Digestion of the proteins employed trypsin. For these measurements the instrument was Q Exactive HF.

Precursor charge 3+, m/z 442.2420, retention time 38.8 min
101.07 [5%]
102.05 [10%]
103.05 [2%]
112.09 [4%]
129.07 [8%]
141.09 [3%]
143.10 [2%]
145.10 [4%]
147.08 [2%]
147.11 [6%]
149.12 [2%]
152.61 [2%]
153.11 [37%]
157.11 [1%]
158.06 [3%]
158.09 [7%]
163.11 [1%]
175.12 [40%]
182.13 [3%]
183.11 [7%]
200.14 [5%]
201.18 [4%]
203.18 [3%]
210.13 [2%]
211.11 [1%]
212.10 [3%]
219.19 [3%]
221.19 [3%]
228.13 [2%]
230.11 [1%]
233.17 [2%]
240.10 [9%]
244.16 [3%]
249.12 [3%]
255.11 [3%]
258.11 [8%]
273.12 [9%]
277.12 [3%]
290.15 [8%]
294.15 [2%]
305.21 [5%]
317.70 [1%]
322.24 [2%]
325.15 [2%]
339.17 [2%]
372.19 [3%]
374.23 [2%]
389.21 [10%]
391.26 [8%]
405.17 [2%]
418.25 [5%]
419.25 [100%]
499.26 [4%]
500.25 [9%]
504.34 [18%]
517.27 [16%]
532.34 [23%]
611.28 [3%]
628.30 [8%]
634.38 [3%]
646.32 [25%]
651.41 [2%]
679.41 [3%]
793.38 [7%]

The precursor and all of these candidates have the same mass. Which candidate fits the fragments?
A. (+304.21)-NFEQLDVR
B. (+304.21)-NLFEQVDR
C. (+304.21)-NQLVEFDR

Which one? B, (+304.21)-NLFEQVDR. Count of matched b and y ions: 3 for A, 9 for B and 3 for C.

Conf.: secure, 99%
Assignments:
175.12 y(1)
290.15 y(2)
389.21 y(3)
517.27 y(4)
646.32 y(5)
793.38 y(6)
419.25 b(1)
532.34 b(2)
679.41 b(3)
157.11 y(1)-H2O
158.09 y(1)-NH3
273.12 y(2)-NH3
372.19 y(3)-NH3
499.26 y(4)-H2O
500.25 y(4)-NH3
628.30 y(5)-H2O
391.26 a(1)
504.34 a(2)
651.41 a(3)
200.14 int(QV-CO)
228.13 int(QV)
230.11 int(EQ-CO)
240.10 int(EQ-H2O)
249.12 int(FE-CO)
258.11 int(EQ)
277.12 int(FE)
101.07 Q immonium
102.05 E immonium
112.09 R-NH3 immonium
305.21 tag ion